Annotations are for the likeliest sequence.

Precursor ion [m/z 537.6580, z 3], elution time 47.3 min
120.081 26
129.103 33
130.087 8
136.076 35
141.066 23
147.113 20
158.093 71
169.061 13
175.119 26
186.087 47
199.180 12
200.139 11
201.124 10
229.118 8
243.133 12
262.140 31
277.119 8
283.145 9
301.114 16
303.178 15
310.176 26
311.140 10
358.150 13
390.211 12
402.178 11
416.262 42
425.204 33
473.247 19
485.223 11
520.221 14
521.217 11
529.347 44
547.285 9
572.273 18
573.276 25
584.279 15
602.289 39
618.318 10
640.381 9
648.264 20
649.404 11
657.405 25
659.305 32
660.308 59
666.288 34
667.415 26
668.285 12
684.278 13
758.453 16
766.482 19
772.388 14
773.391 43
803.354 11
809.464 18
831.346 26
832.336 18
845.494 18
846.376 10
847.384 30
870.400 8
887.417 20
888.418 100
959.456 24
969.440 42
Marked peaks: y(1)-NH3 158.093, y(1) 175.119, y(2) 303.178, y(3) 416.262, y(4) 529.347, y(5)-NH3 640.381, b(7)-H2O 649.404, y(5) 657.405, b(7) 667.415, y(6) 758.453, b(8) 766.482
Putative IDs: {"LGLKPASVSTQIIQR": "99%"}
Molecular formula: C71H127N21O21
Calculated mass: 1609.9515 Da
Precursor mass error: +0.4 ppm
Backbone bonds with an ion: 8 of 14
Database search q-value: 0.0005
Precursor neutral mass: 1609.952 Da
Apparently also in the isolation window: NADLSFYDK/2 at m/z 536.75, with y(1) 147.113, b(2) 186.087, y(2) 262.140, b(3) 301.114, y(3) 425.204, y(4) 572.273, y(5) 659.305, y(6) 772.388, y(7) 887.417

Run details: This sample is of Moorella thermoacetica ATCC 39073 origin. Sample details: strain: ATCC 39073. Protein cleavage by trypsin. MS instrument: Orbitrap Fusion Lumos | fragmentation: HCD.